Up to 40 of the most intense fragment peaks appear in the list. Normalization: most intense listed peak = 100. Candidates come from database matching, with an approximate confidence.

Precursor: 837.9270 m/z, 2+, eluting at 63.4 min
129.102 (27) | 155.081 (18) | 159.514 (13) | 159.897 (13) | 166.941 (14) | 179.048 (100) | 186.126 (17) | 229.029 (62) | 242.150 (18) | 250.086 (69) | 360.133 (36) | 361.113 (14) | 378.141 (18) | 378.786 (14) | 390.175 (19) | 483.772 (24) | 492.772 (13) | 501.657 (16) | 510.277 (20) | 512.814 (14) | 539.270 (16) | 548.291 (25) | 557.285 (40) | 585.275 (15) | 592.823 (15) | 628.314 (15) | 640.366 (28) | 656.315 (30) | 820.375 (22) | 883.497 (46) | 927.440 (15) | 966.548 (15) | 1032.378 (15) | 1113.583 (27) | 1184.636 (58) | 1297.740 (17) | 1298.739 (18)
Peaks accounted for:
- y(1) +C(+57.02), 179.05
- y(2) +A, 250.09
- y(3) +Q, 378.14
- b(1) +(+57.02)-K, 186.13
- b(5), 640.37
- b(8) +GSV, 883.50
- b(9)^2+ +T, 492.77
- b(10) +E, 1113.58
- b(11) +A, 1184.64
- b(11)^2+, 592.82
- y(3)-H2O, 360.13
- y(3)-NH3, 361.11
- b(4)-NH3, 510.28
- b(9)-H2O, 966.55
- b(9)-H2O^2+, 483.77
- b(10)-H2O^2+, 548.29
- int. QI, 242.15
Assignment: (+57.02)-KVNQIGSVTEAIQAC(+57.02)
Certainty: 0.50
Runners-up: K(+57.02)VNQIGSVTEAIQAC(+57.02) (0.30)
Same sequence; the site is what is uncertain.

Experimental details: The specimen is from Homo sapiens. Protease: Lys-N. Acquisition: HCD on Orbitrap Eclipse.